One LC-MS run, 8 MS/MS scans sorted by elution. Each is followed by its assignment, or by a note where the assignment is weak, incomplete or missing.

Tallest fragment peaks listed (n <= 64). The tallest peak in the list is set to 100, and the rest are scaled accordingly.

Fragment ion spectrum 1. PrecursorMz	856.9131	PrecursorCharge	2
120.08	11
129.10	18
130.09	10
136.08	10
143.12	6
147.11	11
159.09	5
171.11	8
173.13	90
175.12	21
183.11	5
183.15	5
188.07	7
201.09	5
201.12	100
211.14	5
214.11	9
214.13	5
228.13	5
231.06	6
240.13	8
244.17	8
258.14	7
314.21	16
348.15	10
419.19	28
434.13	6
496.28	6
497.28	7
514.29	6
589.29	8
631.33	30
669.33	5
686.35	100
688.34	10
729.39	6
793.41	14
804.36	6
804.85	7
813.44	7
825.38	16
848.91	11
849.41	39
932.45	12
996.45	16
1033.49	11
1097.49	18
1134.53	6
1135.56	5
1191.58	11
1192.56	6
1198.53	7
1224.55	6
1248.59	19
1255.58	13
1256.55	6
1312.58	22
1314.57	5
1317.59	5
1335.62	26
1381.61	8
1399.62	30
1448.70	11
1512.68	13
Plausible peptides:
1. TVLSGGTTM(+15.99)YPDIADR: confident, 99%
Measured neutral mass: 1711.812 Da
Peak annotations:
120.08	11 [?]
129.10	18 [?]
130.09	10 [?]
136.08	10 [Imm-Y]
143.12	6 [?]
147.11	11 [?]
159.09	5 [?]
171.11	8 [?]
173.13	90 [a2+]
175.12	21 [y1+]
183.11	5 [b2-H2O+]
183.15	5 [?]
188.07	7 [?]
201.09	5 [?]
201.12	100 [b2+]
211.14	5 [?]
214.11	9 [?]
214.13	5 [?]
228.13	5 [?]
231.06	6 [?]
240.13	8 [int LSG-H2O]
244.17	8 [?]
258.14	7 [int LSG]
314.21	16 [b3+]
348.15	10 [?]
419.19	28 [?]
434.13	6 [?]
496.28	6 [?]
497.28	7 [?]
514.29	6 [?]
589.29	8 [y5+]
631.33	30 [?]
669.33	5 [?]
686.35	100 [y6+]
688.34	10 [?]
729.39	6 [?]
793.41	14 [?]
804.36	6 [?]
804.85	7 [?]
813.44	7 [?]
825.38	16 [?]
848.91	11 [?]
849.41	39 [y7+]
932.45	12 [y8-CH4SO+]
996.45	16 [y8+]
1033.49	11 [y9-CH4SO+]
1097.49	18 [y9+]
1134.53	6 [?]
1135.56	5 [?]
1191.58	11 [?]
1192.56	6 [?]
1198.53	7 [y10+]
1224.55	6 [?]
1248.59	19 [y12-CH4SO+]
1255.58	13 [?]
1256.55	6 [?]
1312.58	22 [y12+]
1314.57	5 [?]
1317.59	5 [?]
1335.62	26 [y13-CH4SO+]
1381.61	8 [y13-H2O+]
1399.62	30 [y13+]
1448.70	11 [y14-CH4SO+]
1512.68	13 [?]

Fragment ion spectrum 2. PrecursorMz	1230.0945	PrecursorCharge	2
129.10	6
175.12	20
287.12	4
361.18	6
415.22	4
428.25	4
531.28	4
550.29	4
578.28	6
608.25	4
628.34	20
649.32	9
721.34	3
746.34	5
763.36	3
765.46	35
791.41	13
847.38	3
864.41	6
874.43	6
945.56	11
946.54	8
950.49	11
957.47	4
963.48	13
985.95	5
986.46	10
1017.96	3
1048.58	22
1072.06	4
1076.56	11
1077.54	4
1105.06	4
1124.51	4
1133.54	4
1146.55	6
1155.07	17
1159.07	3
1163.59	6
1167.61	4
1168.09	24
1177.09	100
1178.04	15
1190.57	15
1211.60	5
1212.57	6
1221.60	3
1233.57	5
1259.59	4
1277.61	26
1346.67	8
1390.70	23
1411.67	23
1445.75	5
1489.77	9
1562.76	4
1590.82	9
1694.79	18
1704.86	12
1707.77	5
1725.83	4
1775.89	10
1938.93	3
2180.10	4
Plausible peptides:
1. K(+58.01)DLYANTVLSGGTTMYPDIADR: tentative, 55%
2. none of these: tentative, 45%
Measured neutral mass: 2458.174 Da
Peak annotations:
129.10	6 [?]
175.12	20 [y1+]
287.12	4 [?]
361.18	6 [y3+]
415.22	4 [b3+]
428.25	4 [?]
531.28	4 [?]
550.29	4 [a4+]
578.28	6 [b4+]
608.25	4 [?]
628.34	20 [?]
649.32	9 [b5+]
721.34	3 [?]
746.34	5 [b6-NH3+]
763.36	3 [b6+]
765.46	35 [?]
791.41	13 [?]
847.38	3 [b7-NH3+]
864.41	6 [b7+]
874.43	6 [?]
945.56	11 [?]
946.54	8 [?]
950.49	11 [?]
957.47	4 [?]
963.48	13 [b8+]
985.95	5 [?]
986.46	10 [?]
1017.96	3 [?]
1048.58	22 [?]
1072.06	4 [?]
1076.56	11 [b9+]
1077.54	4 [?]
1105.06	4 [?]
1124.51	4 [?]
1133.54	4 [?]
1146.55	6 [b10-NH3+]
1155.07	17 [?]
1159.07	3 [?]
1163.59	6 [b10+]
1167.61	4 [?]
1168.09	24 [?]
1177.09	100 [?]
1178.04	15 [?]
1190.57	15 [?]
1211.60	5 [?]
1212.57	6 [?]
1221.60	3 [?]
1233.57	5 [?]
1259.59	4 [?]
1277.61	26 [?]
1346.67	8 [?]
1390.70	23 [?]
1411.67	23 [?]
1445.75	5 [?]
1489.77	9 [?]
1562.76	4 [?]
1590.82	9 [?]
1694.79	18 [?]
1704.86	12 [?]
1707.77	5 [?]
1725.83	4 [?]
1775.89	10 [?]
1938.93	3 [?]
2180.10	4 [?]

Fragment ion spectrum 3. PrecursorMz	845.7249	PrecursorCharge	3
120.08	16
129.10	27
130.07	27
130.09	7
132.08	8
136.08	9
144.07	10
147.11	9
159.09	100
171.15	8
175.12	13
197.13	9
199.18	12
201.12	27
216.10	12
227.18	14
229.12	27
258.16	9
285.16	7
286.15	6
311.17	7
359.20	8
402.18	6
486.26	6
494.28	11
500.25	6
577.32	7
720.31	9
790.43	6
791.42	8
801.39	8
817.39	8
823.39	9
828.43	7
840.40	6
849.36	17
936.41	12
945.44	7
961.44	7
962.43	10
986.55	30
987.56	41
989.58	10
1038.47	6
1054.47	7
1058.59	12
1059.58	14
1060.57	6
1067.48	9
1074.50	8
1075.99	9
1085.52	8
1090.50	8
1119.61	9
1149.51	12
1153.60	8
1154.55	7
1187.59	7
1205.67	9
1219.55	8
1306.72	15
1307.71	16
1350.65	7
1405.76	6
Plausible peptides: no peptide assigned
Measured neutral mass: 2534.153 Da

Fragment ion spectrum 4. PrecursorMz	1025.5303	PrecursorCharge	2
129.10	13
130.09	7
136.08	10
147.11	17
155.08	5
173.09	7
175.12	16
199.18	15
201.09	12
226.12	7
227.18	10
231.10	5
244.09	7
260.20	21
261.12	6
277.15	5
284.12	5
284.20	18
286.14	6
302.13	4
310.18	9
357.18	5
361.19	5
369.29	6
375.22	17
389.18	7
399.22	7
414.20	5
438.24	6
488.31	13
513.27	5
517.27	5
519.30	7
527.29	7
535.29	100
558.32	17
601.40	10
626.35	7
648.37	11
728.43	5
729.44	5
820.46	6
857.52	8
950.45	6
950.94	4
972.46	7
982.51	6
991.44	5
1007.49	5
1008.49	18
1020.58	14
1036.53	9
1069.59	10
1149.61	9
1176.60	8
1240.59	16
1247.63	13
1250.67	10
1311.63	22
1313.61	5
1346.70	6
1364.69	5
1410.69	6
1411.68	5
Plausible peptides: no reliable match
Measured neutral mass: 2049.046 Da

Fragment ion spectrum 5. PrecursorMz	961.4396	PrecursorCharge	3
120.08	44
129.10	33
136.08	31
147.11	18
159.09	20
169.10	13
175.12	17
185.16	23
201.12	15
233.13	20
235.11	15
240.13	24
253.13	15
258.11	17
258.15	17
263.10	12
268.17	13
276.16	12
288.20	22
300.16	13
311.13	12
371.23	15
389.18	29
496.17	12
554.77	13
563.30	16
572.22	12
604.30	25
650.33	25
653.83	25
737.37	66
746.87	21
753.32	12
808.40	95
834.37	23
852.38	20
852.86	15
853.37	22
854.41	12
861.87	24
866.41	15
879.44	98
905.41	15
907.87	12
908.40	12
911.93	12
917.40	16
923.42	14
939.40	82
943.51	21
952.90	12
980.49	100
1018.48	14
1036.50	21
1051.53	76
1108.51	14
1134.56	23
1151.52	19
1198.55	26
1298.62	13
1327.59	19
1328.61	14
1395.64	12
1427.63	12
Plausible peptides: no confident match
Measured neutral mass: 2881.297 Da

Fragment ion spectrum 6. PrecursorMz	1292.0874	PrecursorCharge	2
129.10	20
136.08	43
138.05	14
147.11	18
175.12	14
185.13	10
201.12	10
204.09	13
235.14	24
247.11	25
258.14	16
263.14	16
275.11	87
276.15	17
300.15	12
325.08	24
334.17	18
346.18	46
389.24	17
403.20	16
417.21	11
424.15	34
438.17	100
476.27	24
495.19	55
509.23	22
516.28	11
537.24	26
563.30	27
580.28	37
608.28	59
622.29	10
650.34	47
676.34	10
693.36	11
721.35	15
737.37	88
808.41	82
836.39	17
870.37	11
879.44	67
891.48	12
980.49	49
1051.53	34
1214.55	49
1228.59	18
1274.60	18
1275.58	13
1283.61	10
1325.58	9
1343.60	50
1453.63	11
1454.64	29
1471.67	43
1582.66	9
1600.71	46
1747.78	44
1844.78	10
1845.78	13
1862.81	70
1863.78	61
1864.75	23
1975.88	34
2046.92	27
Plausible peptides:
1. LC[+58.0055]YVALDFEQEM[+31.9898]ATAASSSSLEK: tentative, 40%
2. none of these: tentative, 60%
Measured neutral mass: 2582.160 Da
Peak annotations:
129.10	20 [y1-H2O+]
136.08	43 [Imm-Y]
138.05	14 [?]
147.11	18 [y1+]
175.12	14 [?]
185.13	10 [int AL]
201.12	10 [int SL]
204.09	13 [?]
235.14	24 [int YV-CO]
247.11	25 [a2+]
258.14	16 [y2-H2O+]
263.14	16 [int YV]
275.11	87 [b2+]
276.15	17 [y2+]
300.15	12 [int ALD]
325.08	24 [int C[+58.0055]Y]
334.17	18 [int YVA]
346.18	46 [?]
389.24	17 [y3+]
403.20	16 [?]
417.21	11 [?]
424.15	34 [int C[+58.0055]YV]
438.17	100 [b3+]
476.27	24 [y4+]
495.19	55 [int C[+58.0055]YVA]
509.23	22 [?]
516.28	11 [?]
537.24	26 [b4+]
563.30	27 [y5+]
580.28	37 [a5+]
608.28	59 [b5+]
622.29	10 [?]
650.34	47 [y6+]
676.34	10 [?]
693.36	11 [a6+]
721.35	15 [b6+]
737.37	88 [y7+]
808.41	82 [y8+]
836.39	17 [b7+]
870.37	11 [?]
879.44	67 [y9+]
891.48	12 [?]
980.49	49 [y10+]
1051.53	34 [y11+]
1214.55	49 [y12+]
1228.59	18 [?]
1274.60	18 [?]
1275.58	13 [?]
1283.61	10 [?]
1325.58	9 [y13-H2O+]
1343.60	50 [y13+]
1453.63	11 [?]
1454.64	29 [y14-NH3+]
1471.67	43 [y14+]
1582.66	9 [?]
1600.71	46 [y15+]
1747.78	44 [y16+]
1844.78	10 [y17-H2O+]
1845.78	13 [y17-NH3+]
1862.81	70 [y17+]
1863.78	61 [?]
1864.75	23 [?]
1975.88	34 [y18+]
2046.92	27 [y19+]

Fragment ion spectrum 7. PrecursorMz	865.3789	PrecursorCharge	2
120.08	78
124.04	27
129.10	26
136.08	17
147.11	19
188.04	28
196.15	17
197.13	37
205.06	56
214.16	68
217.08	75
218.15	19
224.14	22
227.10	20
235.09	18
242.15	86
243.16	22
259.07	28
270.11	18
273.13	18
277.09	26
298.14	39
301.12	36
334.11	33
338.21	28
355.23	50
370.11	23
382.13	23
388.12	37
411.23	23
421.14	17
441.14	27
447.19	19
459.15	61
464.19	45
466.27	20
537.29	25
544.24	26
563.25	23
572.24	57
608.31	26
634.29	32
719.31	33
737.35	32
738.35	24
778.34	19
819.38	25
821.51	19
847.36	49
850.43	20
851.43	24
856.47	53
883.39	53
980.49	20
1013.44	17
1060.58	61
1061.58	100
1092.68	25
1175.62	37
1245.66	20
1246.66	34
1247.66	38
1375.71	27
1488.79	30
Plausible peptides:
1. C[+58.0055]PEALFQPSFLGM[+15.9949]ES: fairly confident, 90%
Measured neutral mass: 1728.743 Da
Peak annotations:
120.08	78 [Imm-F]
124.04	27 [?]
129.10	26 [?]
136.08	17 [?]
147.11	19 [?]
188.04	28 [?]
196.15	17 [?]
197.13	37 [?]
205.06	56 [?]
214.16	68 [?]
217.08	75 [y2-H2O+]
218.15	19 [?]
224.14	22 [?]
227.10	20 [?]
235.09	18 [y2+]
242.15	86 [?]
243.16	22 [?]
259.07	28 [b2+]
270.11	18 [?]
273.13	18 [?]
277.09	26 [?]
298.14	39 [int PEA]
301.12	36 [?]
334.11	33 [int GM[+15.9949]E]
338.21	28 [?]
355.23	50 [?]
370.11	23 [b3-H2O+]
382.13	23 [y3+]
388.12	37 [b3+]
411.23	23 [int PEAL]
421.14	17 [y4-H2O+]
441.14	27 [b4-H2O+]
447.19	19 [int LGM[+15.9949]E]
459.15	61 [b4+]
464.19	45 [?]
466.27	20 [?]
537.29	25 [?]
544.24	26 [a5+]
563.25	23 [?]
572.24	57 [b5+]
608.31	26 [?]
634.29	32 [?]
719.31	33 [b6+]
737.35	32 [?]
738.35	24 [?]
778.34	19 [?]
819.38	25 [?]
821.51	19 [?]
847.36	49 [b7+]
850.43	20 [?]
851.43	24 [?]
856.47	53 [?]
883.39	53 [y8+]
980.49	20 [?]
1013.44	17 [b9-H2O+]
1060.58	61 [?]
1061.58	100 [?]
1092.68	25 [?]
1175.62	37 [?]
1245.66	20 [?]
1246.66	34 [?]
1247.66	38 [?]
1375.71	27 [?]
1488.79	30 [?]

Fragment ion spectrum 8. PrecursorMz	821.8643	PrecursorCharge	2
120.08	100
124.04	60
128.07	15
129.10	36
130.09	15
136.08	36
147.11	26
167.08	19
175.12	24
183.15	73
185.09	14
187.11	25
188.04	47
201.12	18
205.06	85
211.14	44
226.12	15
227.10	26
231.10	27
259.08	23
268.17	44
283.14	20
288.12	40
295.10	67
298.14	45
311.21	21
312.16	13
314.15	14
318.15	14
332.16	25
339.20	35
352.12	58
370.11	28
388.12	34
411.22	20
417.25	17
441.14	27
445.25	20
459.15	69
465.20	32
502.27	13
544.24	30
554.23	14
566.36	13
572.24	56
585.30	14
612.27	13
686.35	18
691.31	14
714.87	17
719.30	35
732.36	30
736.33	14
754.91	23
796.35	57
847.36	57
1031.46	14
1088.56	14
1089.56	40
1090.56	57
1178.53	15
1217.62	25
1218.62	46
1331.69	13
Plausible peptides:
1. C[+58.0055]PEALFQPSFLGM[+15.9949]E: fairly confident, 90%
Measured neutral mass: 1641.714 Da
Peak annotations:
120.08	100 [Imm-F]
124.04	60 [?]
128.07	15 [?]
129.10	36 [?]
130.09	15 [?]
136.08	36 [?]
147.11	26 [?]
167.08	19 [?]
175.12	24 [?]
183.15	73 [?]
185.09	14 [?]
187.11	25 [?]
188.04	47 [?]
201.12	18 [?]
205.06	85 [?]
211.14	44 [?]
226.12	15 [?]
227.10	26 [?]
231.10	27 [y2-CH4SO+]
259.08	23 [b2+]
268.17	44 [?]
283.14	20 [?]
288.12	40 [y3-CH4SO+]
295.10	67 [y2+]
298.14	45 [int PEA]
311.21	21 [?]
312.16	13 [?]
314.15	14 [int PSF-H2O]
318.15	14 [int LGM[+15.9949]]
332.16	25 [int PSF]
339.20	35 [?]
352.12	58 [y3+]
370.11	28 [b3-H2O+]
388.12	34 [b3+]
411.22	20 [int PEAL]
417.25	17 [?]
441.14	27 [b4-H2O+]
445.25	20 [int PSFL]
459.15	69 [b4+]
465.20	32 [y4+]
502.27	13 [int PSFLG]
544.24	30 [a5+]
554.23	14 [b5-H2O+]
566.36	13 [?]
572.24	56 [b5+]
585.30	14 [?]
612.27	13 [y5+]
686.35	18 [int PEALFQ]
691.31	14 [a6+]
714.87	17 [?]
719.30	35 [b6+]
732.36	30 [y7-CH4SO+]
736.33	14 [?]
754.91	23 [?]
796.35	57 [y7+]
847.36	57 [b7+]
1031.46	14 [?]
1088.56	14 [?]
1089.56	40 [?]
1090.56	57 [?]
1178.53	15 [b10+]
1217.62	25 [?]
1218.62	46 [?]
1331.69	13 [?]

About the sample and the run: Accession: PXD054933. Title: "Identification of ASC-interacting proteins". Species sampled: Mus musculus. Sample details: material: bone marrow-derived macrophages; genotype: wild type; treatment: LPS plus ATP; dose: LPS 500 ng/mL, ATP 5 mM; extract: anti-ASC immunoprecipitation. The proteins had been digested by trypsin. Spectra from Q Exactive HF, fragmentation method HCD.